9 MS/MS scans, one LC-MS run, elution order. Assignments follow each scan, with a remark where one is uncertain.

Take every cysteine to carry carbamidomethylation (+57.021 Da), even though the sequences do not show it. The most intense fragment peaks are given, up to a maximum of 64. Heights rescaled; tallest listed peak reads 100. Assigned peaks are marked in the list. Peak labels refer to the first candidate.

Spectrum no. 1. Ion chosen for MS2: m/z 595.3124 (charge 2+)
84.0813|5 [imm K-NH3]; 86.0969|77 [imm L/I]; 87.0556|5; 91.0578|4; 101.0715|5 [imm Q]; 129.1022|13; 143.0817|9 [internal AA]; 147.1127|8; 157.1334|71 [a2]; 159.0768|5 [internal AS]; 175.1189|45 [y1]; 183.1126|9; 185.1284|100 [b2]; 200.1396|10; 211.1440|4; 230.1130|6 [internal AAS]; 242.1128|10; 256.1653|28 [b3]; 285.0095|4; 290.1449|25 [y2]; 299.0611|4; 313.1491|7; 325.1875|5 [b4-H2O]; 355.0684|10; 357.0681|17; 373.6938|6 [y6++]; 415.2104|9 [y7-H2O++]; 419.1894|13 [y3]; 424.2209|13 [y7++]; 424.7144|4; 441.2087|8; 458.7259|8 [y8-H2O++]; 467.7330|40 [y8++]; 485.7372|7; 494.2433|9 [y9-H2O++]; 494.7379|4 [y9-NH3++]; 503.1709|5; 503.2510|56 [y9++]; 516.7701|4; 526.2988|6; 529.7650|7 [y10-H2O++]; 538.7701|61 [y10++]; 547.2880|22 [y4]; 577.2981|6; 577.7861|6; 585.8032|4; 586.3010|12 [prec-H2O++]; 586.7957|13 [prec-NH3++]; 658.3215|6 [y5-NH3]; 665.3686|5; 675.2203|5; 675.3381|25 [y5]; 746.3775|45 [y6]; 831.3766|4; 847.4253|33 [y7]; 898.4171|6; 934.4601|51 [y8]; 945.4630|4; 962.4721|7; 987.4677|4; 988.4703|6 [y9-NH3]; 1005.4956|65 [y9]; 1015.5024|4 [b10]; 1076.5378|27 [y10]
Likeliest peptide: IAASTAQKEDR [high, 99%]
Modified residues: none | Formula: C48H84N16O19 | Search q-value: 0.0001 | Protein: Uncharacterized protein (ASPBRDRAFT_119451, A0A1L9USW0) | Protein's organism: Aspergillus brasiliensis

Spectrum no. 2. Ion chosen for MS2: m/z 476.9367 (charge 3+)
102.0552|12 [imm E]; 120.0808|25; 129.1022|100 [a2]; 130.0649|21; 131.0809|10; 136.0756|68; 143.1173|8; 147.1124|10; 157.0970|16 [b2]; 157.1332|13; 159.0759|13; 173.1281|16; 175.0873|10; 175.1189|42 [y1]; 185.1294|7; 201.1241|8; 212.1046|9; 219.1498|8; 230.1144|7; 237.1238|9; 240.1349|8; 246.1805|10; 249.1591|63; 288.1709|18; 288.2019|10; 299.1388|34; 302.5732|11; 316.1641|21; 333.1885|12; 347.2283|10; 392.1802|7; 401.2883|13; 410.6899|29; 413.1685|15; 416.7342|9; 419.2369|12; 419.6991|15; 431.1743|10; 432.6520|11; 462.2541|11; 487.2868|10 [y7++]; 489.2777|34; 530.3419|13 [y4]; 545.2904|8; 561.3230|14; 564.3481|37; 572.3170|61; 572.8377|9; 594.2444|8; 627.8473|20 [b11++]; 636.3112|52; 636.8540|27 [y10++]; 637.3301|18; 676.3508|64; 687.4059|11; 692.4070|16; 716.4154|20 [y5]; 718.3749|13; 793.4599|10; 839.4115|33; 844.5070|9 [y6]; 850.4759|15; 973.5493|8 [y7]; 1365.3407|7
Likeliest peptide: GVEGIEKWNLKR [high, 99%]
Modified residues: none | Formula: C64H105N19O18 | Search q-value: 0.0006 | Protein: Nephrocystin 3-like N-terminal domain-containing protein (ASPBRDRAFT_211648, A0A1L9U3L0) | Protein's organism: Aspergillus brasiliensis

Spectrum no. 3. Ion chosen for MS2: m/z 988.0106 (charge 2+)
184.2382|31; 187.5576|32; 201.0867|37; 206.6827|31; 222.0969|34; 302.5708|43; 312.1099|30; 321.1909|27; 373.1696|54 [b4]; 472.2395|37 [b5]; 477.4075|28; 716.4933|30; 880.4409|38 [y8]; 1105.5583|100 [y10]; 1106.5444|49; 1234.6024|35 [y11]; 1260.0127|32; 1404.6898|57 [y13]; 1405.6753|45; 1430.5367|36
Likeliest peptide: TAAEVVGIEPQPEEGIAHK [fairly high, 90%]
Modified residues: none | Formula: C86H139N23O30 | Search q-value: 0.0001 | Protein: Lysine--tRNA ligase (ASPBRDRAFT_36867, A0A1L9V152) | Protein's organism: Aspergillus brasiliensis

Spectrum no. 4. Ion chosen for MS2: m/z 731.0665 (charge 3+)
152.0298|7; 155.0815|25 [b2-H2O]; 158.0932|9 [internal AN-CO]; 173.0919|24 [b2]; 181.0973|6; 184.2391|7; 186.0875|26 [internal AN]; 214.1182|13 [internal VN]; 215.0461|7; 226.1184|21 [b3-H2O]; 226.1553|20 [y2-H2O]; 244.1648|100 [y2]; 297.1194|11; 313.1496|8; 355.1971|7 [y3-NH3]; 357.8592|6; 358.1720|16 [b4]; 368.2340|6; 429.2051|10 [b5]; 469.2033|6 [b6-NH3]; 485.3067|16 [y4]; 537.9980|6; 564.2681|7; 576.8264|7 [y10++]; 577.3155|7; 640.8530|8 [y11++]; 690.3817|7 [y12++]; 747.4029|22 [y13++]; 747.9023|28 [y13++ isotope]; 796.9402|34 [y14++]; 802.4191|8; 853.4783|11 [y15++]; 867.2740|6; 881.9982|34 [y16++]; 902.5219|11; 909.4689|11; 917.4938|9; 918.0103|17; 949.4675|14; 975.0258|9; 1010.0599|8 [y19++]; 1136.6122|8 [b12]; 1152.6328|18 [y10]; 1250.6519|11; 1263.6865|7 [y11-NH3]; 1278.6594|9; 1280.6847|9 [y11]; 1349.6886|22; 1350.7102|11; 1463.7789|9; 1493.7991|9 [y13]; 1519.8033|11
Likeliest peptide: ATANAGLVNVQPARLDDLQPK [high, 99%]
Modified residues: none | Formula: C94H159N29O31 | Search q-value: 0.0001 | Protein: Band 7 domain-containing protein (ASPBRDRAFT_26418, A0A1L9UWD1) | Protein's organism: Aspergillus brasiliensis

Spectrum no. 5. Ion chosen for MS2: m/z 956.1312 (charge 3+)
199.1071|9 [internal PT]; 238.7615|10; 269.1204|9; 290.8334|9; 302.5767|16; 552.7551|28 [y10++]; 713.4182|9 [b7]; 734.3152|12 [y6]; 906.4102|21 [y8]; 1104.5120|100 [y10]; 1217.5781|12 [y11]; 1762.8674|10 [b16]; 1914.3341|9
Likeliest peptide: TKVEIAALYGETEDEIPTATCGDQVR [low, 60%]

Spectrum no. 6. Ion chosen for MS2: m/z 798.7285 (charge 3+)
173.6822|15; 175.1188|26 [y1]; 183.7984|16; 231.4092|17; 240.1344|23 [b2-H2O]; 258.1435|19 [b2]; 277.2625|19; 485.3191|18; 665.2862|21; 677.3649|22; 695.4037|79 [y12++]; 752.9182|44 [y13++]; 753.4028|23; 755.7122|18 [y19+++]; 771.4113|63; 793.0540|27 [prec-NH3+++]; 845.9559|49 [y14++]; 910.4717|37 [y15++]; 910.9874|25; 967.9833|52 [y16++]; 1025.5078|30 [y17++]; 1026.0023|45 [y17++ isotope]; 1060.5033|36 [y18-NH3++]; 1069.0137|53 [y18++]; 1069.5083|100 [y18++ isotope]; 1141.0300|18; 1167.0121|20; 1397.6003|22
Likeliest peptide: EKSDDEWDIGNLSFTLVNRR [fairly high, 90%]
Modified residues: none | Formula: C103H160N30O36 | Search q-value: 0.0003 | Protein: 1,4-alpha-glucan-branching enzyme (ASPBRDRAFT_165825, A0A1L9UZT2) | Protein's organism: Aspergillus brasiliensis

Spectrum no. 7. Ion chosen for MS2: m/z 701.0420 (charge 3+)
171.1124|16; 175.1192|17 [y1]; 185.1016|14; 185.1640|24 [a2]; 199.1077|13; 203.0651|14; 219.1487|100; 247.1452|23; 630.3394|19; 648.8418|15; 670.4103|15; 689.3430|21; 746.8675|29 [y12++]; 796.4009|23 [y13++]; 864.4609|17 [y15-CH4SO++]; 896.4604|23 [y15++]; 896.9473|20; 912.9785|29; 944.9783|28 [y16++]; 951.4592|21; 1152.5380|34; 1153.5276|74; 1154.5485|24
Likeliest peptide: IVPTVVDQLGDM[Oxidation]FPELRR [fairly high, 90%]
Modified residues: oxidation on M12 | Formula: C93H153N25O28S | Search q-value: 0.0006 | Protein: Alanine--tRNA ligase (ALA1, A0A1L9UII1) | Protein's organism: Aspergillus brasiliensis

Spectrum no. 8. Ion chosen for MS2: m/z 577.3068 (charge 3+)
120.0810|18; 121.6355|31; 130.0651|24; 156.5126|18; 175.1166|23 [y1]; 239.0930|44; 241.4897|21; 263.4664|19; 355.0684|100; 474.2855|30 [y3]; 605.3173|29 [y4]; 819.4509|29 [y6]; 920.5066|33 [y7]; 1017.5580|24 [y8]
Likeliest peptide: QQQGLSAPTTLMWLR [fairly high, 90%]
Modified residues: none | Formula: C76H124N22O22S | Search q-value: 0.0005 | Protein: Nephrocystin 3-like N-terminal domain-containing protein (ASPBRDRAFT_162737, A0A1L9U5M6) | Protein's organism: Aspergillus brasiliensis

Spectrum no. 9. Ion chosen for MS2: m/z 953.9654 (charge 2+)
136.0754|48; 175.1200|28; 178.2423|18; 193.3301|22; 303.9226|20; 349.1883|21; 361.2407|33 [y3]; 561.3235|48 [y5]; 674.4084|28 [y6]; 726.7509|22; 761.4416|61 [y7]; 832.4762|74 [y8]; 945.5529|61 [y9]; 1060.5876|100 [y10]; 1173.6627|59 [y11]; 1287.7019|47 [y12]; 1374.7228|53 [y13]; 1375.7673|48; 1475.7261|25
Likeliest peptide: GSDDGTSNLDLASLAETLK [high, 99%]
Modified residues: none | Formula: C78H131N21O34 | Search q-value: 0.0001 | Protein: Transcription elongation factor SPT5 (ASPBRDRAFT_605513, A0A1L9UHM2) | Protein's organism: Aspergillus brasiliensis

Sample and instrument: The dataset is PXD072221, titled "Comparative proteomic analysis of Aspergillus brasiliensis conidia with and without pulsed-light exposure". Species of origin: Aspergillus brasiliensis CBS 101740. The sample: strain: CBS 101740; material: conidia; treatment: untreated control; dose: 0 J/cm2. Proteins were subjected to digestion with trypsin. Data were collected on Q Exactive HF.